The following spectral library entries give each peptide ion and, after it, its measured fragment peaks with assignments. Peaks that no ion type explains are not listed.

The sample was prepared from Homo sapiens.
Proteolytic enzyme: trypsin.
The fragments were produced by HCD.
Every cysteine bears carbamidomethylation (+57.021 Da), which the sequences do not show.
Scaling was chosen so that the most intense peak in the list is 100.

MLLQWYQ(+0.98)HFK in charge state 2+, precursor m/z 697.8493
110.072[3.0%] "Imm-H"
120.081[18.8%] "Imm-F"
129.102[13.9%] "y1-H2O"
130.086[4.3%] "y1-NH3"
136.076[13.0%] "Imm-Y"
147.112[13.8%] "y1"
217.137[100.0%] "a2"
242.150[20.3%] "int. LQ"
245.131[77.1%] "b2"
285.135[4.6%] "int. HF"
294.182[21.5%] "y2"
355.235[5.1%] "int. LLQ"
358.216[20.0%] "b3"
431.244[19.0%] "y3"
486.274[3.9%] "b4"
560.286[11.0%] "y4"
575.792[4.6%] "y8++"
616.250[3.8%] "int. WYQ(+0.98)H"
723.349[24.6%] "y5"
909.426[51.5%] "y6"
1020.467[14.3%] "y7-NH3"
1037.490[13.7%] "y7"
1150.571[14.6%] "y8"
Reliability: 0.99

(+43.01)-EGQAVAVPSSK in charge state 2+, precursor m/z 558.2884
84.045[17.4%] "Imm-E-H2O"
84.081[23.5%] "Imm-K-NH3"
101.071[18.4%] "Imm-Q"
102.055[26.5%] "Imm-E"
129.102[24.0%] "y1-H2O"
145.061[23.9%] "a1"
147.113[14.3%] "y1"
173.056[64.9%] "b1"
358.136[24.0%] "b3"
418.230[100.0%] "y4"
429.173[45.6%] "b4"
517.297[21.0%] "y5"
528.238[17.0%] "b5"
588.335[46.0%] "y6"
687.405[28.1%] "y7"
758.445[35.5%] "y8"
Reliability: 0.99